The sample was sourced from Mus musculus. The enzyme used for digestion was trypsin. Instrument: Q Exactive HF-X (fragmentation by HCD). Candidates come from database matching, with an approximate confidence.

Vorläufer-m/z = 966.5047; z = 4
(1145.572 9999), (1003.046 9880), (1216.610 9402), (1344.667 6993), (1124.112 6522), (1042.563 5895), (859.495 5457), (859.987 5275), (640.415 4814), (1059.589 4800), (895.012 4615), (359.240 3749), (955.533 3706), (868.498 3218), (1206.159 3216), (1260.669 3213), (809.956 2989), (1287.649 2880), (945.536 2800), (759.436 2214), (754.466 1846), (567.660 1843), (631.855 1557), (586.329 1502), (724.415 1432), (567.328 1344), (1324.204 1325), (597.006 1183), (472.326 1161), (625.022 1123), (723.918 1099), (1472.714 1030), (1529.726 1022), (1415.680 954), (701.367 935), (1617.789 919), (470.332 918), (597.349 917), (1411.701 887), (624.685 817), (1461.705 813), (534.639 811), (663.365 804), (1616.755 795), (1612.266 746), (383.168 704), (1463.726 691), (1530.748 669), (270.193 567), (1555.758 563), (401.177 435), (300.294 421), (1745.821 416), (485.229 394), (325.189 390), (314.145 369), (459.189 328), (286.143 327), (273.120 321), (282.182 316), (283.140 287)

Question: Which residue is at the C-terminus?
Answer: Arginine (R).

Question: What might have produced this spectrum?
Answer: RLPPLPGRPYDLAATVATDLESGGAGAACSSNNPALLAR
Chance of being right: 99%

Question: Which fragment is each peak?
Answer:
mz,ion
270.193,b2+
273.120,int SGGA
282.182,int PAL
283.140,int NPA
359.240,y3+
472.326,y4+
597.006,b17+++
631.855,b11++
640.415,y6+
723.918,b13++
724.415,b13++ isotope
754.466,y7+
759.436,b14++
809.956,b15++
859.495,b16++
868.498,y8+
895.012,b17++
945.536,b18++
955.533,y9+
1003.046,b19++
1042.563,y10+
1059.589,b20++
1124.112,b21++
1145.572,y11+
1216.610,y12+
1287.649,y13+
1324.204,b27++
1344.667,y14+
1472.714,y16+
1745.821,y19+

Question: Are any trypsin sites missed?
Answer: No cut occurred after R1, so the count is 1.

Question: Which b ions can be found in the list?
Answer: b2, b11, b13, b14, b15, b16, b17, b18, b19, b20, b21 and b27.

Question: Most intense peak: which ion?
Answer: At m/z 1145.572 the ion is y11+, which denotes the last 11 residues (CSSNNPALLAR), charge 1+.

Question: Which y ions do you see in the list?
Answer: y3, y4, y6, y7, y8, y9, y10, y11, y12, y13, y14, y16 and y19.